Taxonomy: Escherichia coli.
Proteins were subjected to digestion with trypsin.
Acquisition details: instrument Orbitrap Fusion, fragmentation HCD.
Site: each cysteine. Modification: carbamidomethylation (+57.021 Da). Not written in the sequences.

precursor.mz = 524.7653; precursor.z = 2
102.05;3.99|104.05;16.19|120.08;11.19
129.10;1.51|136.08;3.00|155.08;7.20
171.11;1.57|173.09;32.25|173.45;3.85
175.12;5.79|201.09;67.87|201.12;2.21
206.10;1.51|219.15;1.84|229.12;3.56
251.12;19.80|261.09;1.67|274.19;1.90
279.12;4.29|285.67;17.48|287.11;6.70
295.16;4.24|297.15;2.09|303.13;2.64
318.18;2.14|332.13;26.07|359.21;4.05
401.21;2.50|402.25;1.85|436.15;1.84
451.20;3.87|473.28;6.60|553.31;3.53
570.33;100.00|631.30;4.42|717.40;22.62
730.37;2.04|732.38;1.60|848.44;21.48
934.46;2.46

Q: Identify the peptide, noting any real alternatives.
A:
1) AEMFPAQVR (0.99)

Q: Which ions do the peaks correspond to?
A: 102.05 [immonium E]; 104.05 [immonium M]; 120.08 [immonium F]; 173.09 [a(2)]; 175.12 [y(1)]; 201.09 [b(2)]; 251.12 [internal-MF-CO]; 261.09 [internal-EM]; 274.19 [y(2)]; 279.12 [internal-MF]; 285.67 [y(5) 2+]; 297.15 [internal-PAQ]; 332.13 [b(3)]; 359.21 [y(6) 2+]; 402.25 [y(3)]; 473.28 [y(4)]; 553.31 [y(5)-NH3]; 570.33 [y(5)]; 717.40 [y(6)]; 848.44 [y(7)]

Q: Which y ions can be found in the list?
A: y1, y2, y3, y4, y5, y6 and y7.

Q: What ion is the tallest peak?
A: m/z: 570.33 | Ion: y(5) | Description: the last 5 residues (PAQVR), charge 1+

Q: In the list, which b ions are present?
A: b2 and b3.